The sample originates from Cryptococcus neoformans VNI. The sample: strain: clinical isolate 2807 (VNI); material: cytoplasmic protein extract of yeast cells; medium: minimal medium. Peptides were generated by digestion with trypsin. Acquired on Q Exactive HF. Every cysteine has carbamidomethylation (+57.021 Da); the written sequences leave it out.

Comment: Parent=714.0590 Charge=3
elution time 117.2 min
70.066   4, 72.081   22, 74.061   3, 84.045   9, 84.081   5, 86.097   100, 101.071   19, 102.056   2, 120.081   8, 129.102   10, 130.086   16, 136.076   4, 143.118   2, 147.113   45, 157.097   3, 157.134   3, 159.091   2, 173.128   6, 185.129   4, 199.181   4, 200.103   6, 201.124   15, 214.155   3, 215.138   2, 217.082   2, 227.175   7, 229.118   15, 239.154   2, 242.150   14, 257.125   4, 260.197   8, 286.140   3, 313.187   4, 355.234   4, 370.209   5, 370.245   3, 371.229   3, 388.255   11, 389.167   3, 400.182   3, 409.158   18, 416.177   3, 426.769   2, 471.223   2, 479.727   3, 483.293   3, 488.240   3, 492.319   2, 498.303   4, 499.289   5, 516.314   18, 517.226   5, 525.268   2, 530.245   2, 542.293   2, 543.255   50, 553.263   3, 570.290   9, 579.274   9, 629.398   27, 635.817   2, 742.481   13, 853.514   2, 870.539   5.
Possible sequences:
1. VEGNGITSEAQALQLIQQIK (prob. 0.99)
Modified residues: none
Elemental formula: C92H158N26O32
Theoretical neutral mass: 2139.1535 Da
Precursor error: +0.8 ppm
Intensity explained: 78%
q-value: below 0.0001
Protein match: VWFA domain-containing protein (CNAG_02585, J9VI43)
Residues: 316-335
Organism: Cryptococcus neoformans
Marked peaks:
- 147.113: y1
- 74.061: y1(2+)
- 260.197: y2
- 388.255: y3
- 516.314: y4
- 629.398: y5
- 742.481: y6
- 870.539: y7
- 492.319: y8(2+)
- 229.118: b2
- 286.140: b3
- 400.182: b4
- 570.290: b6
- 129.102: y1-18
- 130.086: y1-17
- 370.245: y3-18
- 371.229: y3-17
- 498.303: y4-18
- 499.289: y4-17
- 853.514: y7-17
- 553.263: b6-17
- 201.124: a2
- 542.293: a6
- 157.134: int. AL-28
- 185.129: int. AL
- 199.181: int. LI-28
- 200.103: int. AQ
- 214.155: int. LQ-28
- 215.138: int. IT
- 217.082: int. SE
- 227.175: int. LI
- 242.150: int. LQ
- 257.125: int. QQ
- 313.187: int. QAL
- 355.234: int. LQL
- 370.209: int. IQQ
- 389.167: int. TSEA
- 416.177: int. SEAQ
- 483.293: int. QLIQ
- 72.081: imm. V
- 84.045: imm. E-18
- 84.081: imm. K-17
- 86.097: imm. L/I
- 101.071: imm. Q
- 102.056: imm. E